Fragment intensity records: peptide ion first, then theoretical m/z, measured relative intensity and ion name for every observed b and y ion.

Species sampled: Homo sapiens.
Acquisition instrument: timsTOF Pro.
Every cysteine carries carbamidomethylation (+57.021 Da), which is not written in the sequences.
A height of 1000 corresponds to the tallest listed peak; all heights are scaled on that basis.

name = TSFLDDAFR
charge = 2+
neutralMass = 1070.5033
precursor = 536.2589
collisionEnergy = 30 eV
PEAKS
322.1874(163) y2
336.1554(154) b3
393.2245(214) y3
508.2514(455) y4
623.2784(1000) y5
736.3624(801) y6
883.4308(338) y7
970.4629(128) y8

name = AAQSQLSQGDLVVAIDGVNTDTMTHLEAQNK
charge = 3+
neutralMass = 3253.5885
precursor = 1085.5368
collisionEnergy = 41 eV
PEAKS
460.2514(427) y4
486.2307(672) b5
599.3148(1000) b6
702.3781(565) y6
871.4268(374) b9
979.4678(824) y18++
1078.5363(718) y20++
1198.6062(405) b12
1328.6478(649) y25++
1492.7351(824) y28++

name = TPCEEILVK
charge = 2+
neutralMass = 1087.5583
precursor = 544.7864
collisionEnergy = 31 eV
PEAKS
246.1812(66) y2
359.1384(86) b3
359.2653(449) y3
472.3493(181) y4
488.1810(156) b4
601.3920(192) y5
617.2236(579) b5
730.3076(473) b6
730.4345(501) y6
843.3917(357) b7
890.4652(1000) y7
942.4601(4) b8
987.5179(279) y8

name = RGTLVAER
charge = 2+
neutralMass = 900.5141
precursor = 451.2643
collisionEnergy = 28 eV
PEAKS
375.1987(757) y3
428.2616(780) b4
474.2671(316) y4
527.3300(407) b5
587.3511(424) y5
598.3671(1000) b6
688.3988(480) y6
727.4097(763) b7
745.4203(769) y7

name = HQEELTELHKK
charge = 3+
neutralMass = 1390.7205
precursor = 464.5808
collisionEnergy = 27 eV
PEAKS
266.1248(745) b2
275.2078(671) y2
395.1674(429) b3
412.2667(483) y3
524.2100(638) b4
525.3508(1000) y4
637.2940(517) b5
654.3933(946) y5
738.3417(389) b6
755.4410(416) y6
867.3843(436) b7
980.4683(483) b8

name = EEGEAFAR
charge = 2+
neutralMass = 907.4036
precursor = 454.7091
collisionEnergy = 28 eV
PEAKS
246.1561(469) y2
316.1139(193) b3
393.2245(758) y3
464.2616(647) y4
593.3042(739) y5
650.3256(1000) y6
779.3682(633) y7

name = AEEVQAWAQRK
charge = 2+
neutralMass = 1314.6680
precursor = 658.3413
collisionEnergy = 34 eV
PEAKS
330.1296(588) b3
429.1980(206) b4
557.2566(279) b5
628.2937(529) b6
688.3889(917) y5
759.4260(1000) y6
887.4846(804) y7
986.5530(279) y8
1115.5956(245) y9

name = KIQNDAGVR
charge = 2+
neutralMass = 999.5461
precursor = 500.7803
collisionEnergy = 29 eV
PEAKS
331.2088(186) y3
370.2449(240) b3
402.2459(421) y4
517.2729(248) y5
599.3148(147) b5
631.3158(399) y6
759.3744(1000) y7
872.4584(440) y8

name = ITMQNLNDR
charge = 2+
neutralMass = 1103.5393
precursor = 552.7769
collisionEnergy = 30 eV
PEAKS
404.1888(614) y3
474.2381(589) b4
517.2729(279) y4
631.3158(1000) y5
759.3744(518) y6
890.4149(218) y7
991.4626(406) y8

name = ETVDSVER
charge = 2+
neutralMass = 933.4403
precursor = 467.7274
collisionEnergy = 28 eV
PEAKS
231.0975(142) b2
403.2299(245) y3
445.1929(186) b4
490.2620(372) y4
605.2889(1000) y5
631.2933(93) b6
704.3574(638) y6
805.4050(94) y7

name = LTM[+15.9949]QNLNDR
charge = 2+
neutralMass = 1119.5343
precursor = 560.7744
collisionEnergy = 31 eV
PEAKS
215.1390(391) b2
362.1744(562) b3
404.1888(801) y3
490.2330(414) b4
517.2729(543) y4
604.2759(324) b5
631.3158(777) y5
717.3600(305) b6
759.3744(1000) y6
906.4098(555) y7
1007.4575(344) y8

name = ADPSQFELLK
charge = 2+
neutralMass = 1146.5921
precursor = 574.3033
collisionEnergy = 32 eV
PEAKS
260.1969(859) y2
371.1561(370) b4
373.2809(178) y3
502.3235(711) y4
649.3920(682) y5
777.4505(467) y6
864.4825(1000) y7
961.5353(593) y8
1076.5623(200) y9

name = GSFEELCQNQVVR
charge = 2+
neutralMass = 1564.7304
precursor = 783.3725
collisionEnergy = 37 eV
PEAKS
274.1874(17) y2
373.2558(239) y3
421.1718(101) b4
501.3144(326) y4
550.2144(135) b5
615.3573(472) y5
663.2985(165) b6
743.4159(1000) y6
823.3291(78) b7
903.4465(771) y7
951.3876(132) b8
1016.5306(585) y8
1065.4305(78) b9
1145.5731(277) y9
1274.6157(306) y10
1292.5576(122) b11
1391.6260(78) b12

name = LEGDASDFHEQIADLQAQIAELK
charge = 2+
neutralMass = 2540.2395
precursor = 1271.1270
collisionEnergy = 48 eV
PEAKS
460.2766(805) y4
701.4192(954) y6
900.5149(1000) y8
1013.5990(954) y9
1342.5909(747) b12